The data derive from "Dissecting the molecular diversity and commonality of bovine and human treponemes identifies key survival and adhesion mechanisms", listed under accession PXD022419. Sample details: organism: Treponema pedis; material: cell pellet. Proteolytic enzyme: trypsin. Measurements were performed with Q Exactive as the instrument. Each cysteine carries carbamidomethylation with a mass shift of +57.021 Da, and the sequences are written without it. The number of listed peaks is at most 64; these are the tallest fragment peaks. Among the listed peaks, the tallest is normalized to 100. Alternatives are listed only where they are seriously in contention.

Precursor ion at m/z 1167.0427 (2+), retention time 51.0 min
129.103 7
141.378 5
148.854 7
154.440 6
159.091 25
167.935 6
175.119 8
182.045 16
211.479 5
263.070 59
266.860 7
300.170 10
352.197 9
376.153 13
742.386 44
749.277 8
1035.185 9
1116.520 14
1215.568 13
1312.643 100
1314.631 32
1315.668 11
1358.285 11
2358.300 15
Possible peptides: {"DM[Oxidation]IWTDDKPVTSADYAYGIR": "90%"}
Modified residues: oxidation on M2 | Elemental formula: C103H153N25O35S | Explained intensity: 62% | Backbone bonds with an ion: 6 of 19 | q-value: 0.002 | Protein match: Oligopeptide ABC transporter substrate-bindingprotein (TPE_2092, S6A4N0) | Protein positions: 99-118 | Neutral mass: 2332.071 Da | Residues the ladder does not order: D1-M2, W4-K8, P9-V10, T11-D14, Y15-I19
Peaks accounted for: 159.091 -> imm(W), 175.119 -> y1, 263.070 -> b2, 300.170 -> IW internal, 376.153 -> b3, 742.386 -> y6, 1116.520 -> y10, 1312.643 -> y12